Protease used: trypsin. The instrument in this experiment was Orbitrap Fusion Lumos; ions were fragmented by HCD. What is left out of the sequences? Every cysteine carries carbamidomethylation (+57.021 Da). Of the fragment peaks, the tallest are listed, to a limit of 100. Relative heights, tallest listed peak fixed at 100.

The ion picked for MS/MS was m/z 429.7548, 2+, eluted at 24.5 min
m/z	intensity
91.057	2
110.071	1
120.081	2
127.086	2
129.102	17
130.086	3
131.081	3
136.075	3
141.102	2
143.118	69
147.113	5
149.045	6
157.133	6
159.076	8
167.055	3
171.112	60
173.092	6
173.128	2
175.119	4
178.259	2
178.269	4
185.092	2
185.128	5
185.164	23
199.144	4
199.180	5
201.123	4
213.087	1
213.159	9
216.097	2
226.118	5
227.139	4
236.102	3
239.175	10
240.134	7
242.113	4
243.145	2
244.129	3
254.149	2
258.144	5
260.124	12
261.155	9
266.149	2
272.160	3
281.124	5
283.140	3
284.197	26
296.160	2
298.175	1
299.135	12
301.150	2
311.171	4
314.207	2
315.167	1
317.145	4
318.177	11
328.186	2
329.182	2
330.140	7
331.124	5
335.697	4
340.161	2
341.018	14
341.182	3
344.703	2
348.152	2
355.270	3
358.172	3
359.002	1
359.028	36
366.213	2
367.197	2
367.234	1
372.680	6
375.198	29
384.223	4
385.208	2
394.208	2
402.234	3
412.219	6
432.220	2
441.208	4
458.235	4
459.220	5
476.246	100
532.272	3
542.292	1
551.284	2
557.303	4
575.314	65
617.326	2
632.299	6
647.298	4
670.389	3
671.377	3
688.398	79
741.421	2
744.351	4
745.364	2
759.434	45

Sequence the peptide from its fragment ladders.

A precursor at m/z 429.7548 with charge 2+ means a neutral mass of 857.495 Da.

Beginning at water plus a proton (19.018), read the y ions from the C-terminus:
y1 147.113: +128.095 = K
y2 261.155: +114.042 = N
y3 318.177: +57.022 = G
y4 375.198: +57.021 = G
y5 476.246: +101.048 = T
y6 575.314: +99.068 = V
y7 688.398: +113.084 = L/I
y8 759.434: +71.036 = A
Gap from the last y ion to MH+: 99.07 = V

b series, read from the N-terminus, starting from a proton (1.007):
b2 171.112: +170.105 = possibly A + V, or G + L/I
b3 284.197: +113.085 = L/I

Peptide matched to the spectrum: VALVTGGNK, computed mass 857.497 Da. These steps cannot tell L from I.

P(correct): 99%
Assignments: y_1-H2O (129.102) | y_1-NH3 (130.086) | int. TG-CO (131.081) | a_2 (143.118) | y_1 (147.113) | int. AL-CO (157.133) | int. TG (159.076) | b_2 (171.112) | int. VT-CO (173.128) | int. AL (185.128) | int. LV-CO (185.164) | int. VT (201.123) | int. LV (213.159) | int. TGG (216.097) | int. VTG-H2O (240.134) | y_2-H2O (243.145) | y_2-NH3 (244.129) | int. VTG (258.144) | y_2 (261.155) | b_3 (284.197) | y_3-NH3 (301.150) | int. LVT (314.207) | int. VTGG (315.167) | y_3 (318.177) | int. TGGN (330.140) | y_7-H2O^2+ (335.697) | y_7^2+ (344.703) | y_4-NH3 (358.172) | y_4 (375.198) | y_5-H2O (458.235) | y_5-NH3 (459.220) | y_5 (476.246) | y_6-H2O (557.303) | y_6 (575.314) | y_7-H2O (670.389) | y_7-NH3 (671.377) | y_7 (688.398) | y_8-H2O (741.421) | y_8 (759.434)